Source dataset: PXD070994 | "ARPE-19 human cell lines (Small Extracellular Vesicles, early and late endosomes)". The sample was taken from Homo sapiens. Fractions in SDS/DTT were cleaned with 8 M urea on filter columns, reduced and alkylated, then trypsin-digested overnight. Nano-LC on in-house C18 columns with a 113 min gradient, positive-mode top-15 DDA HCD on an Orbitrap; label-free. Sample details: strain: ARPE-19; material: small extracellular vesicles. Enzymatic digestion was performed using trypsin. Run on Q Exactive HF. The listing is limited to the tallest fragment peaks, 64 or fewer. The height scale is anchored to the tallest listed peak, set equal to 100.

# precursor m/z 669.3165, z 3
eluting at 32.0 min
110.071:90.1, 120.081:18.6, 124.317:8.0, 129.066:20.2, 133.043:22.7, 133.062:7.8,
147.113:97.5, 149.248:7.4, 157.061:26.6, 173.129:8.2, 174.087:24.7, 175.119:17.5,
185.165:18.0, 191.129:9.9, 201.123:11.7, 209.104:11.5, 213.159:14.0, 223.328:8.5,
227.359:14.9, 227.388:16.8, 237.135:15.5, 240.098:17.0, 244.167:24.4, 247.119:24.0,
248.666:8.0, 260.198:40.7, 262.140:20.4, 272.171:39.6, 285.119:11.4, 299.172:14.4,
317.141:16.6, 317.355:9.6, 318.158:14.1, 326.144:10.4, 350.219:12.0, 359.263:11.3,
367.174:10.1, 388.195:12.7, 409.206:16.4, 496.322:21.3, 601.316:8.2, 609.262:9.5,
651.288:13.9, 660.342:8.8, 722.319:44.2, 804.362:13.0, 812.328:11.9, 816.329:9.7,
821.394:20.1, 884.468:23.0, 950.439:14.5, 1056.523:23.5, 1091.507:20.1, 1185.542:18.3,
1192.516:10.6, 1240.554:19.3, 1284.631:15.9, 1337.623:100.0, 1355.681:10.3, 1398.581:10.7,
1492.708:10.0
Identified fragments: 147.113: y1 +K, 260.198: y2 +L, 359.263: y3 +V, 496.322: y4 +H, 248.666: y4++, 884.468: y7 +C[Carbamidomethyl]DI, 1056.523: y9 +GD, 1185.542: y10 +E, 1284.631: y11 +V, 1355.681: y12 +A, 1492.708: y13 +H, 157.061: b1 +[Formyl]-Q, 285.119: b2 +Q, 651.288: b5 +TQH, 326.144: b5++, 722.319: b6 +A, 821.394: b7 +V, 950.439: b8 +E, 317.141: b5-H2O++, 804.362: b7-NH3, 129.066: a1, 185.165: internal VL-CO, 209.104: internal HA, 213.159: internal VL, 237.135: internal HV, 350.219: internal IHV, 367.174: internal TQH, 110.071: immonium H, 133.043: immonium C(cam)
Ranking: {"[Formyl]-QQTQHAVEGDC[Carbamidomethyl]DIHVLK": "fairly high"}
PTMs: formylation on the N-terminus and carbamidomethylation on C11
Monoisotopic mass: 2004.9323 Da
Error: -2.3 ppm
Matched intensity: 54%
Bond coverage: 12 of 16
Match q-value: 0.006
Taxon: Bos taurus